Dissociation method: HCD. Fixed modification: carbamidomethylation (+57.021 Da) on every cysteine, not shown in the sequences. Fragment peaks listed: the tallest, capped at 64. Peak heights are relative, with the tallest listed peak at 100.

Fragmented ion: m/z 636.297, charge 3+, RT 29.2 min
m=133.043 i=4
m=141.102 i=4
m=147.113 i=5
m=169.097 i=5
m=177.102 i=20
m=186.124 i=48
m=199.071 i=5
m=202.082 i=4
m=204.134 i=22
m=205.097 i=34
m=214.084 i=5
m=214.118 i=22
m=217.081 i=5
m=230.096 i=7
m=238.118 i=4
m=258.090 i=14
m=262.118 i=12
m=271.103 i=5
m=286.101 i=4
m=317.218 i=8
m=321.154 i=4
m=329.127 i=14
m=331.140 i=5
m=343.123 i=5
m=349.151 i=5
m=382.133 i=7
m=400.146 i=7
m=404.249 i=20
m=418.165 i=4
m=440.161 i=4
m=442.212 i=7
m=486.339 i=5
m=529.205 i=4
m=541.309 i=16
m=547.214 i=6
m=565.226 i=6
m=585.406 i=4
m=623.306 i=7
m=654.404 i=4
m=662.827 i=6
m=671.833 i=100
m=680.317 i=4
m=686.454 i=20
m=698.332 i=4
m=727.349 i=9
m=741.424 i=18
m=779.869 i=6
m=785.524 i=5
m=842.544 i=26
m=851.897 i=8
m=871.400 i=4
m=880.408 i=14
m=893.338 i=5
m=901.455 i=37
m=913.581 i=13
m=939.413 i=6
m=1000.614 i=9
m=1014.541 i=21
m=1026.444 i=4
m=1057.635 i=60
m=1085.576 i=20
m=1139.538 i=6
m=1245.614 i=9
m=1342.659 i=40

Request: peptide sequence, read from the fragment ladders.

Since the precursor at m/z 636.297 has charge 3+, its neutral mass is 1905.869 Da.

The y ladder begins at 19.018 (water plus a proton) and is read from the C-terminus:
y1 147.113: +128.095 = K
y2 204.134: +57.021 = G
y3 317.218: +113.084 = L/I
y4 404.249: +87.031 = S
y5 541.309: +137.060 = H
y7 741.424: +200.115 = a gap that may be L/I + S, or T + V (this step gives no order)
y8 901.455: +160.031 = C(+57.02)
y9 1014.541: +113.086 = L/I
y10 1085.576: +71.035 = A
y11 1245.614: +160.038 = C(+57.02)
y12 1342.659: +97.045 = P
How far from the last y ion to MH+? 564.22 = a stretch of undetermined residues

Take a proton (1.007) as the start and read the b series from the N-terminus:
b2 205.097: +204.090 = a gap that may be F + G (this step gives no order)
b3 262.118: +57.021 = G
b4 349.151: +87.033 = S
b6 565.226: +216.075 = a gap that may be D + T, or E + S (this step gives no order)
b 893.338: +328.112 = a stretch of undetermined residues

Partial sequence: [204.090 Da]GS[216.075 Da]PCALC[200.115 Da]HSLGK. I and L are not distinguished.

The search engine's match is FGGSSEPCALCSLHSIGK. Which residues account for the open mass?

FG accounts for the 204.090 gap (calc. 204.090).
SE accounts for the 216.075 gap (calc. 216.075).
SL accounts for the 200.115 gap (calc. 200.116).
The whole peptide comes to 1905.871 Da, against 1905.869 measured.

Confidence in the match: confident
Interpreted peaks: 133.043 C(cam) immonium; 147.113 y1; 177.102 a2; 186.124 y2-H2O; 199.071 int(SE-H2O); 202.082 int(GGS); 204.134 y2; 205.097 b2; 217.081 int(SE); 230.096 int(PC-CO); 258.090 int(PC); 262.118 b3; 317.218 y3; 321.154 a4; 329.127 int(PCA); 331.140 b4-H2O; 349.151 b4; 404.249 y4; 442.212 int(PCAL); 541.309 y5; 547.214 b6-H2O; 565.226 b6; 623.306 y11²⁺; 662.827 y12-H2O²⁺; 671.833 y12²⁺; 727.349 y13-H2O²⁺; 741.424 y7; 779.869 y14²⁺; 851.897 y16²⁺; 871.400 y17-H2O²⁺; 880.408 y17²⁺; 893.338 b9; 901.455 y8; 1014.541 y9; 1085.576 y10; 1245.614 y11; 1342.659 y12
Further peaks fit a co-eluting peptide: NVGSAGVTVVIVR [z=2] - 214.118 b2; 486.339 y4; 585.406 y5; 686.454 y6; 785.524 y7; 842.544 y8; 913.581 y9; 1000.614 y10; 1057.635 y11